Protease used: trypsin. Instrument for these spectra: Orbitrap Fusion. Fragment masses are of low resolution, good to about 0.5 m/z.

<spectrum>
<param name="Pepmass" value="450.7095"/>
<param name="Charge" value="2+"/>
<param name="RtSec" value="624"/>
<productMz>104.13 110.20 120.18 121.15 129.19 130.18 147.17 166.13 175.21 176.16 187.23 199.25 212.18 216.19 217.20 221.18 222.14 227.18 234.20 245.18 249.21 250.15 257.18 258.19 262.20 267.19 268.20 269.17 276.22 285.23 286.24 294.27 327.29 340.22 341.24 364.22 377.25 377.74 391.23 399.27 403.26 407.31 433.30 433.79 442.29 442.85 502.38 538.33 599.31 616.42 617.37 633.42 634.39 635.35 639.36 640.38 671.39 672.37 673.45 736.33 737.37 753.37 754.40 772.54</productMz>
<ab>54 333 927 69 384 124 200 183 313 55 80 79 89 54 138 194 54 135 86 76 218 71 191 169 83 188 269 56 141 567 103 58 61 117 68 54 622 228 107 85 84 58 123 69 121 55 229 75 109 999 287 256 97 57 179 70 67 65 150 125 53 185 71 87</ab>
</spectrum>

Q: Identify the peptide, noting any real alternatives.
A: {"FNTFDEK": "99%"}

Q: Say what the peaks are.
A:
* 129.19 = y1-H2O
* 147.17 = y1
* 234.20 = a2
* 245.18 = b2-NH3
* 262.20 = b2
* 276.22 = y2
* 377.25 = y6²⁺
* 391.23 = y3
* 538.33 = y4
* 639.36 = y5
* 640.38 = y5 iso1
* 736.33 = b6-H2O or y6-NH3
* 753.37 = y6

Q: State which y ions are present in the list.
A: y1, y2, y3, y4, y5 and y6.

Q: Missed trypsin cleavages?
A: Zero missed sites.